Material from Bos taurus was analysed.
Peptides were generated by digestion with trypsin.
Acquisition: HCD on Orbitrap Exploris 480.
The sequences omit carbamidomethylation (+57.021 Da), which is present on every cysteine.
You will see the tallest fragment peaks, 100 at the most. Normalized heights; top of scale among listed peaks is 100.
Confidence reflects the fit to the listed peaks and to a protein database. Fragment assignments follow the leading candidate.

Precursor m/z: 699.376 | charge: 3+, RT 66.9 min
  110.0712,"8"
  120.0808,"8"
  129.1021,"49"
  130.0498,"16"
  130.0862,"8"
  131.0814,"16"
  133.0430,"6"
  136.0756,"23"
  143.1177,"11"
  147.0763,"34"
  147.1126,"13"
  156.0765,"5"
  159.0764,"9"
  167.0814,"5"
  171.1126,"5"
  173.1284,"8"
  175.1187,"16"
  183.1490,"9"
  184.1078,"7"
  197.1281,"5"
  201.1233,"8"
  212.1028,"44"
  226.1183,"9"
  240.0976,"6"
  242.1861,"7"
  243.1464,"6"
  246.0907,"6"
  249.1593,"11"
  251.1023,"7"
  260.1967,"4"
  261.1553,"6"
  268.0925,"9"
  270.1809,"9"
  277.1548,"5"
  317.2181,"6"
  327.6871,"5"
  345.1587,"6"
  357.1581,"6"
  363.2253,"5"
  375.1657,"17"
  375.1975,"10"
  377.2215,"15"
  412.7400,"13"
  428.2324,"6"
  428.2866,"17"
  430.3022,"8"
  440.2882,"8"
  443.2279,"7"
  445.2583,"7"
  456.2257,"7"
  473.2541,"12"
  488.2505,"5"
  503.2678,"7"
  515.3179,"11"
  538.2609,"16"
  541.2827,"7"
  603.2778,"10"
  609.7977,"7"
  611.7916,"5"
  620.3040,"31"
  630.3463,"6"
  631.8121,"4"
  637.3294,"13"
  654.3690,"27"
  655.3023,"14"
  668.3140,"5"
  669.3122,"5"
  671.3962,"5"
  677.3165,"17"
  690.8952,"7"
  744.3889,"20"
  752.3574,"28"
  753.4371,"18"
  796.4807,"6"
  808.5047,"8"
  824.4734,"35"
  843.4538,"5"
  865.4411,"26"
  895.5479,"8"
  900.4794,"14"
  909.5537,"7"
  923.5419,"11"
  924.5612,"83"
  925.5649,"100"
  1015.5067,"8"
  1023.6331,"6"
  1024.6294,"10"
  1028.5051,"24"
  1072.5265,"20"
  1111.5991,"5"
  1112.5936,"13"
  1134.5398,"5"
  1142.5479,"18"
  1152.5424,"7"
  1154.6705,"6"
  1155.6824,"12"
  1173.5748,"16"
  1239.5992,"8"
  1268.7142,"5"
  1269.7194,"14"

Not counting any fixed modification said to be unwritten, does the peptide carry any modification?
None to report.

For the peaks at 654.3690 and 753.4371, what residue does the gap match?
The peaks are 99.0681 apart, matching valine (V) with residue mass 99.0684.

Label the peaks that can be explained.
147.1126 [y1 +K] | 260.1967 [y2 +L] | 428.2866 [y4 +PA] | 515.3179 [y5 +S] | 630.3463 [y6 +D] | 744.3889 [y7 +N] | 843.4538 [y8 +V] | 900.4794 [y9 +G] | 1015.5067 [y10 +D] | 1072.5265 [y11 +G] | 1173.5748 [y12 +T] | 541.2827 [b5] | 654.3690 [b6 +I] | 327.6871 [b6^2] | 753.4371 [b7 +V] | 377.2215 [b7^2] | 824.4734 [b8 +A] | 412.7400 [b8^2] | 923.5419 [b9 +V] | 129.1021 [y1-H2O] | 130.0862 [y1-NH3] | 242.1861 [y2-H2O] | 249.1593 [y5-H2O^2] | 796.4807 [a8] | 895.5479 [a9] | 270.1809 [internal VAV]

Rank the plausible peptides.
{"QRQGAIVAVTGDGVNDSPALK": 0.98}